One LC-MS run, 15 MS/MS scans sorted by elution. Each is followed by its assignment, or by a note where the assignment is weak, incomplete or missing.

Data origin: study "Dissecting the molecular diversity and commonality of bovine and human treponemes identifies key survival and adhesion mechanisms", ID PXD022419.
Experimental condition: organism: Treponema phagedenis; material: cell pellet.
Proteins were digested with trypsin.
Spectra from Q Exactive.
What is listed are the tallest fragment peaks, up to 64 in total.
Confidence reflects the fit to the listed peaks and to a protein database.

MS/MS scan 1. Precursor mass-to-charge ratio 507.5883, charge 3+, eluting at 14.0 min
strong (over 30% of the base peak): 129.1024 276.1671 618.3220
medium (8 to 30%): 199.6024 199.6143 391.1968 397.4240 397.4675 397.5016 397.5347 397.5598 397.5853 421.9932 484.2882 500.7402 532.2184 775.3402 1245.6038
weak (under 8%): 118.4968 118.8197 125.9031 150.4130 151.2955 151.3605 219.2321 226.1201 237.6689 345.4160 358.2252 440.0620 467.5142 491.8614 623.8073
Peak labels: -
Best hit: not identified

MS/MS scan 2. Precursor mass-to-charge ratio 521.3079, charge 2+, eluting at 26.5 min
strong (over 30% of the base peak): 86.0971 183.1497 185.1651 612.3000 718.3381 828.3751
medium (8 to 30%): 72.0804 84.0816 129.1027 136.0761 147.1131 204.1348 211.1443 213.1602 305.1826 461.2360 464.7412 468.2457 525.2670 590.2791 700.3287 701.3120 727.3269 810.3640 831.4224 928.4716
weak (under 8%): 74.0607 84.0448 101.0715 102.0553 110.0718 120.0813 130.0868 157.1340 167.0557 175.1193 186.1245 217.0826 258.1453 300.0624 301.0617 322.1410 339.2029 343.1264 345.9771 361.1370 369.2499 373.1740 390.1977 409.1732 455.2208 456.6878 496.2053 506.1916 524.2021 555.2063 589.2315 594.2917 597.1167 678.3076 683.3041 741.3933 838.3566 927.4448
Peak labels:
* 147.1131 = y1 +K
* 129.1027 = y1-H2O
* 130.0868 = y1-NH3
* 741.3933 = y8-NH3
* 157.1340 = a2
* 72.0804 = Imm-V
* 84.0448 = Imm-Q-NH3
* 84.0816 = Imm-K-NH3
* 86.0971 = Imm-L/I
* 101.0715 = Imm-Q
Best hit: IAVQQAAAAAK (prob. 25%)
Probably mixed in: LVTDSGYTGK/2 at m/z 520.77, with y2 204.1348, b2 213.1602, y3 305.1826, y4 468.2457, y5 525.2670, y6 612.3000, y7 727.3269, y8 828.3751, y9 927.4448

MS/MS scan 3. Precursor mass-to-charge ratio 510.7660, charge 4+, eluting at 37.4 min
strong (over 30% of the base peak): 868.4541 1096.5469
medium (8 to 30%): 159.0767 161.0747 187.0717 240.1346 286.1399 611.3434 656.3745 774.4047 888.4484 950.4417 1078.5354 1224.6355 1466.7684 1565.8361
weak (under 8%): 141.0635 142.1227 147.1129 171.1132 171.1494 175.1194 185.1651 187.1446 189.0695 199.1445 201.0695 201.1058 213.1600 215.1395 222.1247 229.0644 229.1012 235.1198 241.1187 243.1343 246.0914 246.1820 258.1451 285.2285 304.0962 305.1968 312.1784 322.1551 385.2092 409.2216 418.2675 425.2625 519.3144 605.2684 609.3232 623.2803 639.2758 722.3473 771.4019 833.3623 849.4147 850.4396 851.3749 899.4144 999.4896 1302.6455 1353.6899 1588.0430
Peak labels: -
Best hit: no confident match
Several fragments fit a peptide of similar m/z: GMDAVVIEKPMPDHTTAVK/4 at m/z 510.51, with y1 147.1129, b2 189.0695, y2 246.1820, b3 304.0962, y4 418.2675, y5 519.3144, y6 656.3745, y7 771.4019, y8 868.4541, y9 999.4896, y10 1096.5469, y11 1224.6355, y12 1353.6899, y13 1466.7684, y14 1565.8361

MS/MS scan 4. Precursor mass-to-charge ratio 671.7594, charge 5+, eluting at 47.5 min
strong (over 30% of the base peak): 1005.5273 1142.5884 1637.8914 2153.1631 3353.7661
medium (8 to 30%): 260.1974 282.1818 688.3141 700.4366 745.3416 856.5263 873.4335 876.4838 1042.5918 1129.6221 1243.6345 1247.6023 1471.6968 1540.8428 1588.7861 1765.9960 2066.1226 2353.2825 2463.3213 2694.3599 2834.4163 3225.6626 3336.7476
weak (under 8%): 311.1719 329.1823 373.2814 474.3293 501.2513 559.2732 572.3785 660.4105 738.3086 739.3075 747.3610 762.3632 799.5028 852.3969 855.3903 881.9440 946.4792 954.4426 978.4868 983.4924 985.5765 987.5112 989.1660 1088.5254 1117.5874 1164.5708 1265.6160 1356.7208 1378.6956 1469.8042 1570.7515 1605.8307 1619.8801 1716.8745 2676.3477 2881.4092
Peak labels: -
Best hit: unidentified
Several fragments fit a peptide of similar m/z: KAETEEGKQSISGGSVKPALLTHESEWTLLK/5 at m/z 671.56, with y2 260.1974, b3 329.1823, y3 373.2814, y4 474.3293, b5 559.2732, y5 660.4105, b6 688.3141, b7 745.3416, b8 873.4335, y7 876.4838, y8 1005.5273, b10 1088.5254, y9 1142.5884, y10 1243.6345, y11 1356.7208, y12 1469.8042, y13 1540.8428, b16 1588.7861, y14 1637.8914, b17 1716.8745, y15 1765.9960, y19 2066.1226, y20 2153.1631, y22 2353.2825, b26 2694.3599, y30 3225.6626

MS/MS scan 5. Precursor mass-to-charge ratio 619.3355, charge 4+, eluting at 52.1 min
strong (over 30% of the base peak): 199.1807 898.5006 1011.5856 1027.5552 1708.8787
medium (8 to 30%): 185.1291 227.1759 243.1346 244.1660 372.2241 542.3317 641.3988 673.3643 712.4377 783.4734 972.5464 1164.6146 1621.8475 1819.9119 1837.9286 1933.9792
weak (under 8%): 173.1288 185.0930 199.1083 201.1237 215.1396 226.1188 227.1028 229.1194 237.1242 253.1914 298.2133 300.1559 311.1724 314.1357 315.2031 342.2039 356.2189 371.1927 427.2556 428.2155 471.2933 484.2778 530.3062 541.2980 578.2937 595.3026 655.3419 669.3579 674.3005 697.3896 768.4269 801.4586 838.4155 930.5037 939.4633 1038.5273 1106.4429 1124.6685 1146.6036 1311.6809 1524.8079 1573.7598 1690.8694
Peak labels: -
Best hit: not identified

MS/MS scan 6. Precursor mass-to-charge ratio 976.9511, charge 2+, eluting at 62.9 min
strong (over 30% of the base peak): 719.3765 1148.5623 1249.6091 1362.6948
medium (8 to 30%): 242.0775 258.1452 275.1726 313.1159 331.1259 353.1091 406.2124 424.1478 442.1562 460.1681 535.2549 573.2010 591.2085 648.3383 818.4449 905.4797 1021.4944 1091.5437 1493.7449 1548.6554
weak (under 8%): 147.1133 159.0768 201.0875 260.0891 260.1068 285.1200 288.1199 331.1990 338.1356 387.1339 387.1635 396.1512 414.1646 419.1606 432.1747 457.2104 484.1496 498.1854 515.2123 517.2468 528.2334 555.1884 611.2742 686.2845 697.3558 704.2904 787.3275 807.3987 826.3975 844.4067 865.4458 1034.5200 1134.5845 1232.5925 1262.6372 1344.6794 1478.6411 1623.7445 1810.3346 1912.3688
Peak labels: -
Best hit: unidentified
Several fragments fit a peptide of similar m/z: NGSAEMLTGGESVALEMQK/2 at m/z 976.46, with y1 147.1133, y2 275.1726, y3 406.2124, y4 535.2549, y5 648.3383, y6 719.3765, y7 818.4449, y8 905.4797, y9 1034.5200, y10 1091.5437, y11 1148.5623, y12 1249.6091, y13 1362.6948

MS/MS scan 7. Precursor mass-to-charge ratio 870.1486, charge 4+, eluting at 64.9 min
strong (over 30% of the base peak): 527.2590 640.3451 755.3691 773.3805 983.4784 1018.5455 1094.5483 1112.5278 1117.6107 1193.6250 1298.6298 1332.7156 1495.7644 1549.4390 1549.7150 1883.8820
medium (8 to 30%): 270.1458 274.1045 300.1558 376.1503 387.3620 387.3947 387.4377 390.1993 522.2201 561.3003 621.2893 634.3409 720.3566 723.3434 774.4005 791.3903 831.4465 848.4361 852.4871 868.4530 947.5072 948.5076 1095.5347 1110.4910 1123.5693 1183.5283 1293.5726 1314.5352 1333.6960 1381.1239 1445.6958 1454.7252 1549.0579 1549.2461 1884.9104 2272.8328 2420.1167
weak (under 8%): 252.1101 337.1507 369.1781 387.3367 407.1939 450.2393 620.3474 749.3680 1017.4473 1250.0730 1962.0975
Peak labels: -
Best hit: no reliable match
Several fragments fit a peptide of similar m/z: DKYDVVAVVDLSTDAK/2 at m/z 869.44, with b3 407.1939, b4 522.2201, b5 621.2893, y6 634.3409, b6 720.3566, y7 749.3680, b7 791.3903, y8 848.4361, y9 947.5072, y10 1018.5455, y11 1117.6107

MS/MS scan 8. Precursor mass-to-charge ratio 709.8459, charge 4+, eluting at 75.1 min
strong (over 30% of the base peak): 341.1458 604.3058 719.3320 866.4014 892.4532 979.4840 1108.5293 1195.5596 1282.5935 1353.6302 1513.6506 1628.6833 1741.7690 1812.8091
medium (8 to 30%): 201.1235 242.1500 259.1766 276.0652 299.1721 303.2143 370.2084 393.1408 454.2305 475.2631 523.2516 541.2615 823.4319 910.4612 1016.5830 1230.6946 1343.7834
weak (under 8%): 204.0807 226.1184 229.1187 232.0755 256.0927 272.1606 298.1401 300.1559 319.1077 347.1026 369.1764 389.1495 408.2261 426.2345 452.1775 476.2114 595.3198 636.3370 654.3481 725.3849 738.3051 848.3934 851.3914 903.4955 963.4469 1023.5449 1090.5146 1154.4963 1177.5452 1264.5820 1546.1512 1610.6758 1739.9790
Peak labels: -
Best hit: unidentified
Several fragments fit a peptide of similar m/z: AGLQPGADISIALDC(+57.02)ASSELFDEGDRK/4 at m/z 709.59, with b3 242.1500, y2 303.2143, b4 370.2084, y4 475.2631, b7 595.3198, y5 604.3058, y6 719.3320, b9 823.4319, y7 866.4014, b10 910.4612, y8 979.4840, b11 1023.5449, y9 1108.5293, y10 1195.5596, y11 1282.5935, y12 1353.6302, y13 1513.6506, y14 1628.6833, y15 1741.7690, y16 1812.8091

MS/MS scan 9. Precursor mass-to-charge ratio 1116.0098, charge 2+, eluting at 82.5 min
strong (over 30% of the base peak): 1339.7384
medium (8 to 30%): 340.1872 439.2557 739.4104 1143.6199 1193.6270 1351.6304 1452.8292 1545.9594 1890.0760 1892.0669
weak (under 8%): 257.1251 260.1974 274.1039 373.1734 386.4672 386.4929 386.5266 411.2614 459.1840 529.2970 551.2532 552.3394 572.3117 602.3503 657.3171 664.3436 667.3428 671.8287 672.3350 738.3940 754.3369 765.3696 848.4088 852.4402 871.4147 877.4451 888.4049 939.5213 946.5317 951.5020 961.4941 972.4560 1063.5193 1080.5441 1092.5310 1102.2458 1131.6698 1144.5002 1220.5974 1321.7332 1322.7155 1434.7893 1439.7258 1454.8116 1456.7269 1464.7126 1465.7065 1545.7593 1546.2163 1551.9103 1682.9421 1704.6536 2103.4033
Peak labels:
* 848.4088 = y7
* 961.4941 = y8 +L
* 1092.5310 = y9 +M
* 1220.5974 = y10 +Q
* 1351.6304 = y11 +M
* 1464.7126 = y12 +L
Best hit: AFSC(+57.02)DWLMQMLQTEEVSR (prob. 85%)
Mods: carbamidomethylation on C4; Formula: C95H147N25O31S3; Mass error: +8.7 ppm; Residues whose order the peaks leave open: A1-W6, Q12-R18

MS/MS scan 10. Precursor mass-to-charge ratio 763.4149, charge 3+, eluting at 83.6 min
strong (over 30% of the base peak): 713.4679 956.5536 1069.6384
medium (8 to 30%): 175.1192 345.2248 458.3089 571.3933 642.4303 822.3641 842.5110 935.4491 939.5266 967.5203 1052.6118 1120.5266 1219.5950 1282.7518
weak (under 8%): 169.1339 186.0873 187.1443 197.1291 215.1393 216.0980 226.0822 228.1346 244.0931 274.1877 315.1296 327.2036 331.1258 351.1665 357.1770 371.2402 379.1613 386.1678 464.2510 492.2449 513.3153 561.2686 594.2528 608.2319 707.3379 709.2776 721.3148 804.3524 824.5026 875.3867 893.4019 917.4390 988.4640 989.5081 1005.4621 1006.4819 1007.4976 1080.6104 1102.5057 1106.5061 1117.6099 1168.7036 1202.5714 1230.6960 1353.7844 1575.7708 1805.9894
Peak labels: -
Best hit: not identified

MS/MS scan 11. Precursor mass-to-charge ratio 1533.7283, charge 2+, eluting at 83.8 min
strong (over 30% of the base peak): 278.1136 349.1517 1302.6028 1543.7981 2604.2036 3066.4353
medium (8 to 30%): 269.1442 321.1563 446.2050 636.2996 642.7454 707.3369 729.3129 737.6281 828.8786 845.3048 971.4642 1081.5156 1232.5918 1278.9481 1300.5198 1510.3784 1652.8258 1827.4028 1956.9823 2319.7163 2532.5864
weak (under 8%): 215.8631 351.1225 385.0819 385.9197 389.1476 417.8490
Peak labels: -
Best hit: none found

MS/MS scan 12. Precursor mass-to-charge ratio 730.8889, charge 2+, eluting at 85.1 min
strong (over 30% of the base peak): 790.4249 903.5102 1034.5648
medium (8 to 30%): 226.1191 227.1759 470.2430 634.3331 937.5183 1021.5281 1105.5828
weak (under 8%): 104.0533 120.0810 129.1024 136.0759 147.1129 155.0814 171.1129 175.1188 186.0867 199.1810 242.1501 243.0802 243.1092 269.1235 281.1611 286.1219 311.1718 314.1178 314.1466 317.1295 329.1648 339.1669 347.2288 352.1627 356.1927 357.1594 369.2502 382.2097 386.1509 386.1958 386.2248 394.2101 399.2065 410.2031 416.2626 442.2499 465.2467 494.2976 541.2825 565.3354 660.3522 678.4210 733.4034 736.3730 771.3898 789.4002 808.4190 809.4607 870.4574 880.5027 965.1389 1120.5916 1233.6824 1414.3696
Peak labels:
* 147.1129 = y1 +K
* 347.2288 = y3 +TV
* 494.2976 = y4 +F
* 565.3354 = y5 +A
* 678.4210 = y6 +I
* 809.4607 = y7 +M
* 880.5027 = y8 +A
* 937.5183 = y9 +G
* 1034.5648 = y10 +P
* 243.0802 = b2 +(-17.03)-QM
* 314.1178 = b3 +A
* 129.1024 = y1-H2O
* 286.1219 = a3
* 226.1191 = internal-PGA
* 357.1594 = internal-PGAM
* 470.2430 = internal-PGAMI
* 541.2825 = internal-PGAMIA
* 104.0533 = Imm-M
* 120.0810 = Imm-F
Best hit: (-17.03)-QMALPGAMIAFTVK (prob. 99%)
Mods: cyclisation to pyroglutamate on the N-terminus; Formula: C67H109N15O17S2; Mass error: +4.5 ppm; Residues whose order the peaks leave open: Q1-M2, T12-V13
Probably mixed in: LGANAMLGVSMAVAR/2 at m/z 730.89, with b2 171.1129, y1 175.1188, b3 242.1501, b4 356.1927, y4 416.2626, y6 634.3331, y7 733.4034, y8 790.4249, y9 903.5102, y11 1105.5828

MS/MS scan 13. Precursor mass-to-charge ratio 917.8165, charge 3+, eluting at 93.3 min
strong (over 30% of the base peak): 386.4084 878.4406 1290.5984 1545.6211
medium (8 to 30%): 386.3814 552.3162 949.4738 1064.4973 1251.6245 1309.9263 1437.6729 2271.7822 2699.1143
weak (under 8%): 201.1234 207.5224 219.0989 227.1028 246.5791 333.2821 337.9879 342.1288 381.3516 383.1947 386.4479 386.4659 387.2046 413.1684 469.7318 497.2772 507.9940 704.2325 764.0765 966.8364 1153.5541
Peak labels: -
Best hit: unidentified

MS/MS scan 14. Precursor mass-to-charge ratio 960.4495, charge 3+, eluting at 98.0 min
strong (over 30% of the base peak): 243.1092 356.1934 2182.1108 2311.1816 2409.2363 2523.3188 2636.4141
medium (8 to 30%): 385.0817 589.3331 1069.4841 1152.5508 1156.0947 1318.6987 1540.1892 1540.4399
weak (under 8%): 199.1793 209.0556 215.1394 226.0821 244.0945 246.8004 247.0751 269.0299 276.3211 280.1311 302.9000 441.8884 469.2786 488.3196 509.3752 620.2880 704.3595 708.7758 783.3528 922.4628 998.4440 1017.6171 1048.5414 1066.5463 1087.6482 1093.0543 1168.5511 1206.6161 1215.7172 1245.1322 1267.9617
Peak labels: -
Best hit: no reliable match

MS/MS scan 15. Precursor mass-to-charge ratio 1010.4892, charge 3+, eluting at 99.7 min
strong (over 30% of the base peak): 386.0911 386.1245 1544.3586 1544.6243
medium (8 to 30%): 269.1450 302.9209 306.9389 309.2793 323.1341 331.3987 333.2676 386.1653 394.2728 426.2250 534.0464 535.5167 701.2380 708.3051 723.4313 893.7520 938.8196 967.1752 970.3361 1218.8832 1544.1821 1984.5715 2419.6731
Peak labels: -
Best hit: unassigned